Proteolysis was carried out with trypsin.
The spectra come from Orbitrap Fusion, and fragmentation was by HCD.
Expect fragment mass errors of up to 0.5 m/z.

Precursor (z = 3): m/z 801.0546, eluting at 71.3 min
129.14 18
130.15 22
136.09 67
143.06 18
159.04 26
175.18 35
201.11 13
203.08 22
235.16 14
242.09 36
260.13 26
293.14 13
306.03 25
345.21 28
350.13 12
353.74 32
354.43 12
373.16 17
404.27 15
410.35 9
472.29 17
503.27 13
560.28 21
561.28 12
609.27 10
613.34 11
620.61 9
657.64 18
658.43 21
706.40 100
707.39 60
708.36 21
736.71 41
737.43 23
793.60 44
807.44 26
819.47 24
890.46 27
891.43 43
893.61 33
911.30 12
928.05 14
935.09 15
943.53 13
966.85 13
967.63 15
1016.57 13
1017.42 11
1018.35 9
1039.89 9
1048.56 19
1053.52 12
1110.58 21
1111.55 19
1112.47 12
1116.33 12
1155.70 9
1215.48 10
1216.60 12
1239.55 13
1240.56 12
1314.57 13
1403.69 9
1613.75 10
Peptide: TGFYM[Oxidation]SLIGTPDEQRVADAWK - high, 99%
PTMs: oxidation on M5
Formula: C107H161N27O34S
Calculated monoisotopic mass: 2400.1420 Da
Precursor error: -0.0 ppm
Observed mass: 2400.142 Da
Residues whose order the peaks leave open: T1-F3, S6-L7, G9-T10, D12-R15, V16-A17, A19-K21
Annotation: y1-H2O (129.14); y1-NH3 (130.15); imm Y (136.09); y4++ (260.13); b3 (306.03); y6++ (345.21); y3 (404.27); y10++ (609.27); y11++ (657.64); y13++ (736.71); y14++ (793.60); y16++ (893.61); y17++ (966.85); y18++ (1048.56); y11 (1314.57)